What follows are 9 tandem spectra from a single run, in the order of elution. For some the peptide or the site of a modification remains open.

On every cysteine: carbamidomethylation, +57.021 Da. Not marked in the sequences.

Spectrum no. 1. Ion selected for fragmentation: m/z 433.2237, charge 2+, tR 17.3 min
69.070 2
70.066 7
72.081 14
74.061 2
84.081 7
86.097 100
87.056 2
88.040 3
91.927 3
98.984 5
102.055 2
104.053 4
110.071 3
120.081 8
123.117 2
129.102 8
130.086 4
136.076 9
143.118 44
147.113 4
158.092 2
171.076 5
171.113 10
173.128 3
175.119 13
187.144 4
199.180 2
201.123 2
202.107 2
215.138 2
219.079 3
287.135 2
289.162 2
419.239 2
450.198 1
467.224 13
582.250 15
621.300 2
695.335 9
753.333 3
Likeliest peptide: GLIDYER [fair]
Measured neutral mass: 864.433 Da
Explained peaks: 175.119 is y1, 467.224 is y3, 582.250 is y4, 695.335 is y5, 171.113 is b2, 158.092 is y1-NH3, 287.135 is y2-NH3, 450.198 is y3-NH3, 143.118 is a2, 86.097 is immonium L/I, 88.040 is immonium D, 102.055 is immonium E, 136.076 is immonium Y

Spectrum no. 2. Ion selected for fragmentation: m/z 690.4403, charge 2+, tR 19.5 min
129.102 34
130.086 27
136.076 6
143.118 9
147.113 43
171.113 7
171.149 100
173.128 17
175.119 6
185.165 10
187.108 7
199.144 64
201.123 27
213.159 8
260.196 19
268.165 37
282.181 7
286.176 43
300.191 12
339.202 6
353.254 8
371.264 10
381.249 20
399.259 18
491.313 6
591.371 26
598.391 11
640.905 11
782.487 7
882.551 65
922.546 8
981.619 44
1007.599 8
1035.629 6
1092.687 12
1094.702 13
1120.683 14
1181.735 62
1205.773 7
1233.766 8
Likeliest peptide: not identified
Measured neutral mass: 1378.866 Da

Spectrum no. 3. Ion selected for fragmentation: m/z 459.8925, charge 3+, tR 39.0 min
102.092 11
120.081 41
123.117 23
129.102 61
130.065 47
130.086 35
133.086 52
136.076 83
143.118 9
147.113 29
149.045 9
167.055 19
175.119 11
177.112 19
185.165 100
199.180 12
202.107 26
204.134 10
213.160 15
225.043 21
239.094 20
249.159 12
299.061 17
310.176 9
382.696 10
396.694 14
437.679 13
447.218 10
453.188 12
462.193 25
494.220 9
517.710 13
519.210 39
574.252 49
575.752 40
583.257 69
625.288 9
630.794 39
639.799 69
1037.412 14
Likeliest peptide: unknown
Measured neutral mass: 1376.656 Da

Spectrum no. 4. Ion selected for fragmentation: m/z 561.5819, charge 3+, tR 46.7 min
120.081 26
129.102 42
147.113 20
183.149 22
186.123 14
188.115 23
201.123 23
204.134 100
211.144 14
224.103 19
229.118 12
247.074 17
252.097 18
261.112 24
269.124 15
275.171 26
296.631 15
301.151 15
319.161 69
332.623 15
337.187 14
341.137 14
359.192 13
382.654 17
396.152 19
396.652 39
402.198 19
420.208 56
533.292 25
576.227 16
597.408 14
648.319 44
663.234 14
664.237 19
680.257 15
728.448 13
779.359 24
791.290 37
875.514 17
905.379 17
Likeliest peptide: unknown
Measured neutral mass: 1681.724 Da

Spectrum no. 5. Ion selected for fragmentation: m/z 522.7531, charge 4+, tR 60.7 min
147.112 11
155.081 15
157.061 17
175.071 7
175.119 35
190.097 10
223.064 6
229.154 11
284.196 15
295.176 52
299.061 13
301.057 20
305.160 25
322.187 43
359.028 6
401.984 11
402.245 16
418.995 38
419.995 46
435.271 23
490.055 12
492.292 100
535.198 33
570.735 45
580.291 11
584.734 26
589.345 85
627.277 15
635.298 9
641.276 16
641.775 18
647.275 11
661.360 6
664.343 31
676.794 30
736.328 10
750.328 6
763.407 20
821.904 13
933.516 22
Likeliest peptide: not identified
Measured neutral mass: 2086.983 Da

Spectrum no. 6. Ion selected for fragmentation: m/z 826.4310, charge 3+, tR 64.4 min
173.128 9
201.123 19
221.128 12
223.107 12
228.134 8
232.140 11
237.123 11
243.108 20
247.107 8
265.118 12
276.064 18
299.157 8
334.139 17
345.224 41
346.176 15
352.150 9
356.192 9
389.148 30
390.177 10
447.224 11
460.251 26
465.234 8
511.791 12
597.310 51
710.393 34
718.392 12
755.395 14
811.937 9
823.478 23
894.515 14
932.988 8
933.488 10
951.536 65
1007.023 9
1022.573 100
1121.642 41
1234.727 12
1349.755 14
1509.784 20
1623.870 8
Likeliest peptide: unknown
Measured neutral mass: 2476.271 Da

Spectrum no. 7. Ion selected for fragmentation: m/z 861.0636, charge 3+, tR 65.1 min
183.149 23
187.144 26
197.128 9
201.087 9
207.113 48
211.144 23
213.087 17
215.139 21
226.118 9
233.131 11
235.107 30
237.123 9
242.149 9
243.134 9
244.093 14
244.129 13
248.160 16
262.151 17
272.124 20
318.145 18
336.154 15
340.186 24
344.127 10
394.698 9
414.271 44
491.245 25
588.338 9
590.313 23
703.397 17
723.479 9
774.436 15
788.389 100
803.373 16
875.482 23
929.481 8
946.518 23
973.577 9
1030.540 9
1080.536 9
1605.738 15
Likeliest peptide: none found
Measured neutral mass: 2580.169 Da

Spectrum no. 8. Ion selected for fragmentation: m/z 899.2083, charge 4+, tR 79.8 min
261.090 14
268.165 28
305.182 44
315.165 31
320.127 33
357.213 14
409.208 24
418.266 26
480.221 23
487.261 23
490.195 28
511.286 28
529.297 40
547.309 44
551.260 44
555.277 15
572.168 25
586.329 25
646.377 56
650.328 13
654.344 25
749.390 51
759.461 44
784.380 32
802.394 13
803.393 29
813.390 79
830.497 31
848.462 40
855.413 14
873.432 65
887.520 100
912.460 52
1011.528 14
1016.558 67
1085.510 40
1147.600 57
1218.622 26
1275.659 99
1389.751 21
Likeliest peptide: no reliable match
Measured neutral mass: 3592.804 Da

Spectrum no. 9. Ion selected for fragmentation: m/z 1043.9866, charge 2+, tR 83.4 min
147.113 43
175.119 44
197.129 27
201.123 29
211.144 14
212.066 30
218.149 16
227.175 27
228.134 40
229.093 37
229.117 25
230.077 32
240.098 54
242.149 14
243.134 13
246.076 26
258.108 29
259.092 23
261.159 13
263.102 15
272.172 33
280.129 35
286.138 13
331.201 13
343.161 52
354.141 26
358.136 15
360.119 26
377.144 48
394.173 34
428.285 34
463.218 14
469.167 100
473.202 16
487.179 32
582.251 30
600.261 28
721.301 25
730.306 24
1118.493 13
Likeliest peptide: EQNDIFLEEFSDIINNF [good]
PTMs: none
Elemental formula: C94H135N21O33
Explained intensity: 68%
Protein match: Histidinol-phosphate aminotransferase (hisC, A3DJF2)
Measured neutral mass: 2085.959 Da
Order not fixed by the main ion series: E1-Q2, N3-D4, F6-E9, F10-I14, N16-F17
Explained peaks: 280.129 is y2, 394.173 is y3, 258.108 is b2, 487.179 is b4, 600.261 is b5, 1118.493 is b9, 263.102 is y2-NH3, 377.144 is y3-NH3, 240.098 is b2-H2O, 354.141 is b3-H2O, 469.167 is b4-H2O, 582.251 is b5-H2O, 730.306 is b6-NH3, 201.123 is DI-CO internal, 227.175 is II internal, 228.134 is IN internal, 229.093 is NN internal, 229.117 is DI internal, 230.077 is ND internal, 243.134 is LE internal, 259.092 is EE internal, 261.159 is IF internal, 343.161 is NDI internal, 358.136 is QND internal, 463.218 is FSDI internal

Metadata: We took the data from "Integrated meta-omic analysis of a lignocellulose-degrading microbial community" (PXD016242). Cells separated from substrate by centrifugation, bead-beating lysis, SDS-PAGE with each lane cut into 16 slices, in-gel trypsin digestion, C18 desalting; nanoLC-MS/MS on Q Exactive, 90 min gradient, data-dependent top-10, label-free quantification. The sample was digested using trypsin. Run on Q Exactive, fragmented with HCD.